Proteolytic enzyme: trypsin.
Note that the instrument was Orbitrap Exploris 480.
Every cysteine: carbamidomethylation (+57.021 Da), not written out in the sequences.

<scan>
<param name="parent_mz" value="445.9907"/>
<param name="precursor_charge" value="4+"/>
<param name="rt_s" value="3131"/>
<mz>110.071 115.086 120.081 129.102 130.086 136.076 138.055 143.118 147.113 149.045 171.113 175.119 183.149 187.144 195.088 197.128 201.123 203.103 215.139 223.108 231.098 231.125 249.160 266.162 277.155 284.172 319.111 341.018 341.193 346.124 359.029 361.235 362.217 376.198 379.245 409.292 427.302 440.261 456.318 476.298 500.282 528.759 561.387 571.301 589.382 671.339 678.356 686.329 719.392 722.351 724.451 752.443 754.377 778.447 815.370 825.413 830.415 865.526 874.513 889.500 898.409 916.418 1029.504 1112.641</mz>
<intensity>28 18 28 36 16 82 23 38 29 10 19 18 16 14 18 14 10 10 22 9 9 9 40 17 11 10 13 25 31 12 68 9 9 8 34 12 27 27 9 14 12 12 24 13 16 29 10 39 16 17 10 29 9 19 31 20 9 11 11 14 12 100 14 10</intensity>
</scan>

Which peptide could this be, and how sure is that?
KHIPIYITEDMVGHK
Chance of being right: 99%
Next best: nothing close

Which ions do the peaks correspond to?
{"110.071": "Imm-H", "129.102": "y1-H2O", "130.086": "y1-NH3", "136.076": "Imm-Y", "147.113": "y1", "187.144": "int(IT-CO)", "195.088": "int(GH)", "197.128": "int(IT-H2O)", "203.103": "int(TE-CO)", "215.139": "int(IT)", "231.098": "int(TE)", "249.160": "int(IY-CO)", "266.162": "b2", "277.155": "int(IY)", "284.172": "y2", "341.193": "y3", "346.124": "int(TED)", "361.235": "b3-H2O", "362.217": "b3-NH3", "379.245": "b3", "440.261": "y4", "476.298": "b4", "561.387": "a5", "571.301": "y5", "589.382": "b5", "686.329": "y6", "724.451": "a6", "752.443": "b6", "815.370": "y7", "865.526": "b7", "898.409": "y8-H2O", "916.418": "y8", "1029.504": "y9"}

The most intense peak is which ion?
m/z 916.418, ion y8, the last 8 residues (TEDMVGHK), charge 1+.

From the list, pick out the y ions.
y1, y2, y3, y4, y5, y6, y7, y8 and y9.

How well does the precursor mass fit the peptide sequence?
Calc. m/z 445.9908, error -0.3 ppm.